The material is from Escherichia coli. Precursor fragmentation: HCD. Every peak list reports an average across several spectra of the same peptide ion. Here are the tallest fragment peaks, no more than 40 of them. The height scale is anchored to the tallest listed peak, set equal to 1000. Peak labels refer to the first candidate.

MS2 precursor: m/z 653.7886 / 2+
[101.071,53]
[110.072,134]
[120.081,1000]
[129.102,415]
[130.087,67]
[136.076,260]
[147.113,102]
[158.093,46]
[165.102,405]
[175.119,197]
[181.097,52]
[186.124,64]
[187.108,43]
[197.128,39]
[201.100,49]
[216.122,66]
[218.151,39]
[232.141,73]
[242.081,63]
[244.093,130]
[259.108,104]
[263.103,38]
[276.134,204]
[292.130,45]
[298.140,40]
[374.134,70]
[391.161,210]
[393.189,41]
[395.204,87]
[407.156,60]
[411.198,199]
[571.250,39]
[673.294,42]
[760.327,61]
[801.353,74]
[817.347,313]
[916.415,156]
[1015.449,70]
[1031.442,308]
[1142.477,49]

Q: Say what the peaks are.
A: 101.071 immonium Q | 120.081 immonium F | 136.076 immonium Y | 158.093 y1-NH3 | 175.119 y1 | 232.141 y2 | 244.093 int(QD) | 259.108 b2-NH3 | 263.103 int(FD) | 276.134 b2 | 292.130 int(GSF) | 374.134 b3-NH3 | 391.161 b3 | 393.189 y3-H2O | 407.156 int(GSFD) | 411.198 y3 | 571.250 y10-H2O^2 | 673.294 y5 | 760.327 y6 | 817.347 y7 | 916.415 y8 | 1031.442 y9 | 1142.477 y10-NH3

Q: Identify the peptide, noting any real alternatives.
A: FQDVGSFDY(+15.99)GR 99%

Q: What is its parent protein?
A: Outer membrane porin C (ompC, P06996), residues 103 to 113.